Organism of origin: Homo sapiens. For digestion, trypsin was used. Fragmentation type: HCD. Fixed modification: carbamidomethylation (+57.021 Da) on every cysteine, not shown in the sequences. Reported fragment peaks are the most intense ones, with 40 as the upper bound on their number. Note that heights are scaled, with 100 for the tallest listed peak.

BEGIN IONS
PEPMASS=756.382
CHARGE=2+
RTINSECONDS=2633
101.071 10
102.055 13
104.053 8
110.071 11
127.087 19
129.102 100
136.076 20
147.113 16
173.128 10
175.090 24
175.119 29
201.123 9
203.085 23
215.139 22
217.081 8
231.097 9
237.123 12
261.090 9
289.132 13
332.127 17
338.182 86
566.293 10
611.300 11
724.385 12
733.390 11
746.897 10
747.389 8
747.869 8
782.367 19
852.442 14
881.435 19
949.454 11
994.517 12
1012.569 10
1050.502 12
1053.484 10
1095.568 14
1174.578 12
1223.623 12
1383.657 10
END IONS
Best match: KCQTLVTDIDYR (99%)
Monoisotopic mass: 1510.7450 Da
Species: Homo sapiens
Observed mass: 1510.749 Da
Labelled peaks:
  175.119 y1
  338.182 y2
  566.293 y4
  782.367 y6
  881.435 y7
  994.517 y8
  1095.568 y9
  1223.623 y10
  1383.657 y11
  289.132 b2
  1174.578 b10
  747.869 parent-NH3++
  101.071 Imm-Q
  136.076 Imm-Y